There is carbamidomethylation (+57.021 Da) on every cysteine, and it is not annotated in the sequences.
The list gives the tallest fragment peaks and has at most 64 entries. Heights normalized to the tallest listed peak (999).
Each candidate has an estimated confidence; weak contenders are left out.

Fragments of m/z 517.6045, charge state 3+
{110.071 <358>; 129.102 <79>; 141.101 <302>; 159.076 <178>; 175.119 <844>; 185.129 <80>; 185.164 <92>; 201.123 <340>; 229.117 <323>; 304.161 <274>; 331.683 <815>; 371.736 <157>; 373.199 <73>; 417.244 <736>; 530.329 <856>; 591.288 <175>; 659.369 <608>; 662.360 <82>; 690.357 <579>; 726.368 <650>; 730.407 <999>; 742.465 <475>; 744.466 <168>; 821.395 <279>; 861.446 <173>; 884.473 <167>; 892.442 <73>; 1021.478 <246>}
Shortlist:
1) VGDRYVMAELLER	very high
Elemental formula: C67H111N19O21S; Calculated mass: 1549.7923 Da; Error: -0.4 ppm; Bond coverage: 9 of 12; Source protein: Phosphoglucosamine mutase (glmM, Q88DV3); Residues: 305-317; Organism: Pseudomonas putida; Order not shown by the fragments: G2-Y5
Interpreted peaks: {"175.119": "y1", "304.161": "y2", "417.244": "y3", "530.329": "y4", "659.369": "y5", "730.407": "y6", "861.446": "y7", "726.368": "y12^2+", "591.288": "b5", "690.357": "b6", "821.395": "b7", "892.442": "b8", "1021.478": "b9", "129.102": "a2", "662.360": "a6"}

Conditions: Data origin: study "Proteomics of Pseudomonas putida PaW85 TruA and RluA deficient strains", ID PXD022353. The sample was obtained from Pseudomonas putida KT2440. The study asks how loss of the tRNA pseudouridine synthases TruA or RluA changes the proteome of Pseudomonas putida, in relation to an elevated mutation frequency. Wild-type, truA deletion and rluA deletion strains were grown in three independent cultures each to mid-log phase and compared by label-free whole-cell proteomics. Conditions of this sample: strain: PaW85 (KT2440 isogenic); material: whole cells; genotype: wild type; medium: M9 glucose + casamino acids; time: mid-log phase. Peptides were produced with trypsin as the protease. Instrument of acquisition: LTQ Orbitrap XL.